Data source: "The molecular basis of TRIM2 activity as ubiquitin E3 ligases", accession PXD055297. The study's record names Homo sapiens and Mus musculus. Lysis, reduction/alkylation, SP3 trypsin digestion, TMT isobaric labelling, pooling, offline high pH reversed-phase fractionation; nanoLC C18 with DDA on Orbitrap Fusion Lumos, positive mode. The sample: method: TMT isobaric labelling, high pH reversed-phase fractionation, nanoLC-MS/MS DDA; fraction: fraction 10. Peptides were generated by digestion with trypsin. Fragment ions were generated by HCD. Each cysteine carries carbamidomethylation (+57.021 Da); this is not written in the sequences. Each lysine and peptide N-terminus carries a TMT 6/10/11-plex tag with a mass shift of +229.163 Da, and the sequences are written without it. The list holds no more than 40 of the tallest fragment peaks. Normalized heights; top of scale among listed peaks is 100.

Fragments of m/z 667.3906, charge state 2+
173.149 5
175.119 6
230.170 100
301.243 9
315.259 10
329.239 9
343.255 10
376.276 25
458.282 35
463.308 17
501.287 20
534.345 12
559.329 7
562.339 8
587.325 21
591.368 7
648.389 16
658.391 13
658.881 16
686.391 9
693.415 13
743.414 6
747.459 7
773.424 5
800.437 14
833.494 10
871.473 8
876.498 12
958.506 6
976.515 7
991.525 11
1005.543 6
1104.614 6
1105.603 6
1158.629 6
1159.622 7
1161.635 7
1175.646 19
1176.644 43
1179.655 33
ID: LDEVNASK
ID confidence: high
Monoisotopic mass: 1332.7655 Da | Intensity explained: 59% | Cleavages seen: 7 of 7 | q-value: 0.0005 | Neutral mass: 1332.767 Da
Ion assignments: cleaved tag 230.170, a1 315.259, b1 343.255, y1 376.276, b2 458.282, y2 463.308, y3 534.345, a3 559.329, b3 587.325, y4 648.389, parent-18^2 658.391, parent-17^2 658.881, b4 686.391, y5 747.459, b5 800.437, b6 871.473, y6 876.498, b7 958.506, y7 991.525